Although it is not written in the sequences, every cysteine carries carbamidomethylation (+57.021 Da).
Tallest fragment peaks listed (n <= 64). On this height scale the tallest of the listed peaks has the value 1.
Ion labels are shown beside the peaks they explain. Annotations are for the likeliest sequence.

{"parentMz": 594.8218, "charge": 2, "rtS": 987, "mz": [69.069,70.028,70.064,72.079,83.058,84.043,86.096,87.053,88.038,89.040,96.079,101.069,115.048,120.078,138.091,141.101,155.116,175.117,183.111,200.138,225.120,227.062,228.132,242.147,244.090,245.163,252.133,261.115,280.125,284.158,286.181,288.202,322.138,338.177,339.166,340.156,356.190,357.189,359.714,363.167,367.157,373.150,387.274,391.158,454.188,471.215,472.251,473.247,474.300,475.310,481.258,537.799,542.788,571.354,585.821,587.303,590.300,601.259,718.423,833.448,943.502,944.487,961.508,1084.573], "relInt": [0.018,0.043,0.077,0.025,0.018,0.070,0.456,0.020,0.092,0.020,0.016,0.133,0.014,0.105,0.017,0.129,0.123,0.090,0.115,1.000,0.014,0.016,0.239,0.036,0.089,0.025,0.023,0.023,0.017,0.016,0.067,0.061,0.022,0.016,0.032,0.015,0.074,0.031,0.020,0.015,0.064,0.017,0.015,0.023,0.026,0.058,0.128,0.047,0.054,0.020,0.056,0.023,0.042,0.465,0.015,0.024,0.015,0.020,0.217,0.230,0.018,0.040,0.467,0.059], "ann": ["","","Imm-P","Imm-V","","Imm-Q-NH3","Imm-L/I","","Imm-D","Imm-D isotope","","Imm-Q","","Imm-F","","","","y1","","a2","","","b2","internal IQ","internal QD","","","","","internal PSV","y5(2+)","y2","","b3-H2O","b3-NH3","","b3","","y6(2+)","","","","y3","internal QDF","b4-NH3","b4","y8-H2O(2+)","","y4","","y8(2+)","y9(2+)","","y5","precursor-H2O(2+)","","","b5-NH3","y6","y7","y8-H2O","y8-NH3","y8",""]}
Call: NIQDFPSVLR (firm)
Mods: none
Calculated mass: 1187.6299 Da
Error: -0.7 ppm
Intensity explained: 82%
Bonds covered: 9 of 9
Termini: one end was not made by the enzyme
Stretches of unproven order: none

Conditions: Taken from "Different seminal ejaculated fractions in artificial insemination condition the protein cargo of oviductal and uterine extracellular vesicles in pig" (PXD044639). Source species: Sus scrofa domesticus. The sample: strain: Large White x Landrace crossbred sows; time: day 6 after onset of estrus or insemination; method: Agilent 6550 Q-TOF, reversed-phase C18, positive ESI, auto MS/MS. The enzyme used for digestion was trypsin. Precursor fragmentation: CID.